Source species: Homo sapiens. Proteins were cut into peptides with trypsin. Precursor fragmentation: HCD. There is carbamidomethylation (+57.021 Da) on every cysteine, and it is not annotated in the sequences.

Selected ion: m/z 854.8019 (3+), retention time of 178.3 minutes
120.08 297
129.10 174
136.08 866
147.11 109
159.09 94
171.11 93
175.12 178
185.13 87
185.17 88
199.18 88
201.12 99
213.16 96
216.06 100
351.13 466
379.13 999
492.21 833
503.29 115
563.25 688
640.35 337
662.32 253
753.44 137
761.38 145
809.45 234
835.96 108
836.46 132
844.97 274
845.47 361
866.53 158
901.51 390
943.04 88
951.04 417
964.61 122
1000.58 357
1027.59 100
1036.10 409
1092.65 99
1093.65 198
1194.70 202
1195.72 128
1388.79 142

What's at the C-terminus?
Residue: arginine (R).

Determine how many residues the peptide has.
The peptide has 23 residues.

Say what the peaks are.
y1 +R 175.12; y4 +QLS 503.29; y5 +H 640.35; y6 +I 753.44; y7 +L 866.53; y9 +QV 1093.65; y10 +T 1194.70; y12 +GH 1388.79; y14²⁺ +TQ 809.45; y15²⁺ +A 844.97; y16²⁺ +L 901.51; y17²⁺ +V 951.04; y18²⁺ +V 1000.58; y19²⁺ +A 1036.10; y20²⁺ +L 1092.65; b2 +[+43.0058]-GD 216.06; b3 +Y 379.13; b4 +L 492.21; b5 +A 563.25; b6 +V 662.32; b7 +V 761.38; y15-H2O²⁺ 835.96; y15-NH3²⁺ 836.46; y19-NH3²⁺ 1027.59; a3 351.13; internal AV 171.11; internal LA 185.13; internal VL-CO 185.17; internal LS 201.12; internal VL 213.16; imm Y 136.08; y15²⁺+i 845.47

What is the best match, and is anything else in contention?
[+43.0058]-GDYLAVVLATQGHTQVLIHQLSR, 90%

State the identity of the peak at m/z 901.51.
m/z: 901.51 | Ion: y16²⁺ | Description: the last 16 residues (LATQGHTQVLIHQLSR), charge 2+

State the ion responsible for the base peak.
m/z 379.13 is labelled b3, which refers to the first 3 residues (GDY), charge 1+.

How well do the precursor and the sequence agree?
Using the theoretical m/z of 854.7977, one obtains an error of +4.9 ppm.